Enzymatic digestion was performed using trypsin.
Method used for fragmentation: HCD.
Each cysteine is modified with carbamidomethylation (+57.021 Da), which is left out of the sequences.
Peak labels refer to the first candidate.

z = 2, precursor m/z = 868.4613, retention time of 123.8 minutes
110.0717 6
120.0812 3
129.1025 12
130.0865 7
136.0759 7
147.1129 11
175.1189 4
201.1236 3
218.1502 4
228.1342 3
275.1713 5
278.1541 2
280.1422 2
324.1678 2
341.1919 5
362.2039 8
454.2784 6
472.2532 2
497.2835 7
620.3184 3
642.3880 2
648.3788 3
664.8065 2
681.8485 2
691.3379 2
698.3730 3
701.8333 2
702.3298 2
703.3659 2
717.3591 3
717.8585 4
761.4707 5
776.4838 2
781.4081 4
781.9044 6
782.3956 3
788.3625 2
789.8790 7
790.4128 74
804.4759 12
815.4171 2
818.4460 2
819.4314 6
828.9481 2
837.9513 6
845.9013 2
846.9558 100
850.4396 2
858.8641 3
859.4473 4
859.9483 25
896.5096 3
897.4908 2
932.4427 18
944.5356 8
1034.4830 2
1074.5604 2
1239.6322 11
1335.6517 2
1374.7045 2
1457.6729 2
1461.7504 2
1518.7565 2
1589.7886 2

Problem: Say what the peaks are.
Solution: y1+ (147.11); y2+ (218.15); y3+ (275.17); y4+ (362.20); y8+ (691.34); y11+ (932.44); y14+ (1239.63); y14++ (620.32); y15++ (698.37); y17++ (790.41); b4+ (497.28); b7+ (804.48); b14+ (1374.70); b15+ (1461.75); b16+ (1518.76); y1-NH3+ (130.09); y2-NH3+ (201.12); y5-H2O+ (472.25); y17-H2O++ (781.41); y17-NH3++ (781.90); a1+ (129.10); precursor-H2O++ (859.45); precursor-NH3++ (859.95); PSR internal (341.19); PSRPPL internal (648.38)

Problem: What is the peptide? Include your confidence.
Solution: [+43.0058]-LPSRPPLPGSGGSQSGAK
Certainty: 0.99